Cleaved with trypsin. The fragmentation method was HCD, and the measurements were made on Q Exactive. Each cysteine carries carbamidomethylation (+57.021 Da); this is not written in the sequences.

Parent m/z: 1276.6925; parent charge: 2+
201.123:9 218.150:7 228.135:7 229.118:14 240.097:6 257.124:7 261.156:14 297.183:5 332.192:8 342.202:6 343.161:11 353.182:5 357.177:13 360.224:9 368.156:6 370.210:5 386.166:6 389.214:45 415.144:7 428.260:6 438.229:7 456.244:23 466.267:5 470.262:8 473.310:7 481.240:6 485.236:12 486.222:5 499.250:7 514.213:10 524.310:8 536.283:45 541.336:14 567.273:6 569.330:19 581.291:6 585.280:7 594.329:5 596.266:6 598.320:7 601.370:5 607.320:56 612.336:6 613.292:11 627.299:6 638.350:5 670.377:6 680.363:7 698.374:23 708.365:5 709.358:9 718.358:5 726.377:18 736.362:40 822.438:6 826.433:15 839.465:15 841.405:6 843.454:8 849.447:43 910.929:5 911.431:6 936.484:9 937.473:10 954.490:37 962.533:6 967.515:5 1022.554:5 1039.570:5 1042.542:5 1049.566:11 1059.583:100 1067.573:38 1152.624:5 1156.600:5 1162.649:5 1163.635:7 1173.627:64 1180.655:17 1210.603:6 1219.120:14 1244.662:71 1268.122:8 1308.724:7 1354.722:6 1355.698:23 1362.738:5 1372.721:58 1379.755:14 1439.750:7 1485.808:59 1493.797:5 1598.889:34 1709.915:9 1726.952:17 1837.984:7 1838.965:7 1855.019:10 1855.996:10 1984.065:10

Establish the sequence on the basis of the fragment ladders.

With a charge of 2+, the precursor at m/z 1276.6925 amounts to 2551.370 Da as a neutral molecule.

From the C-terminus, the y series, with water plus one proton (19.018) as its origin:
y2 218.150: +199.132 = a gap that could be A + K
y3 332.192: +114.042 = N
y4 389.214: +57.022 = G
y5 536.283: +147.069 = F
y6 607.320: +71.037 = A
y7 736.362: +129.042 = E
y8 849.447: +113.085 = L/I
y9 962.533: +113.086 = L/I
y10 1059.583: +97.050 = P
y11 1173.627: +114.044 = N
y12 1244.662: +71.035 = A
y13 1372.721: +128.059 = Q
y14 1485.808: +113.087 = L/I
y15 1598.889: +113.081 = L/I
y16 1726.952: +128.063 = Q
y17 1855.019: +128.067 = Q
y18 1984.065: +129.046 = E
From the end of the y ladder to the whole peptide (MH+): 568.31 = residues not identified by this step

b ions, from the N-terminus, starting at a proton (1.007):
b2 229.118: +228.111 = a gap that could be D + L/I, or E + V, or M + P
b3 342.202: +113.084 = L/I
b 456.244: +114.042 = a gap consistent with N, or G + G
b 569.330: +113.086 = L/I
b 698.374: +129.044 = E
b 826.433: +128.059 = Q
b 954.490: +128.057 = Q
b 1067.573: +113.083 = L/I
b 1180.655: +113.082 = L/I
b 1308.724: +128.069 = Q
b 1379.755: +71.031 = A
b 1493.797: +114.042 = N

What the steps support is (228.111 Da)L(114.042 Da)LEQQLLQANPLLEAFGN(199.132 Da); they leave the rest open. I and L are not distinguished.

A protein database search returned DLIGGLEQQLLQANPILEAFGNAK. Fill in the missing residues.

Gap 228.111 -> DL (228.111)
Gap 114.042 -> GG (114.043)
Gap 199.132 -> AK (199.132)
Its calculated mass is 2551.365 Da, and the precursor gives 2551.370.

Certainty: 99%
Marked peaks: y10 = 1059.583 | y12 = 1244.662 | y11 = 1173.627 | y14 = 1485.808 | y13 = 1372.721 | y6 = 607.320 | y4 = 389.214 | y5 = 536.283 | y8 = 849.447 | y7 = 736.362 | b10 = 1067.573 | b9 = 954.490 | y15 = 1598.889 | y13-NH3 = 1355.698 | b5 = 456.244 | b7 = 698.374 | b6 = 569.330 | b11 = 1180.655 | y16 = 1726.952 | b8 = 826.433 | a6 = 541.336 | b2 = 229.118 | b13 = 1379.755 | internal GGLE = 357.177 | b10-H2O = 1049.566 | y18 = 1984.065 | y17 = 1855.019 | y16-NH3 = 1709.915 | a2 = 201.123 | b9-H2O = 936.484 | y3 = 332.192 | internal PILEA = 524.310 | y2 = 218.150 | b7-H2O = 680.363 | internal IGG = 228.135 | internal LEQQ = 499.250 | internal QQ = 257.124 | y17-NH3 = 1837.984 | b12 = 1308.724 | b11-NH3 = 1163.635 | a7 = 670.377 | internal EQQ-H2O = 368.156 | internal EQQ = 386.166 | b3 = 342.202 | y9 = 962.533 | y13-H2O = 1354.722 | internal QQL = 370.210 | y11-NH3 = 1156.600 | b13-NH3 = 1362.738 | y7-H2O = 718.358 | b14 = 1493.797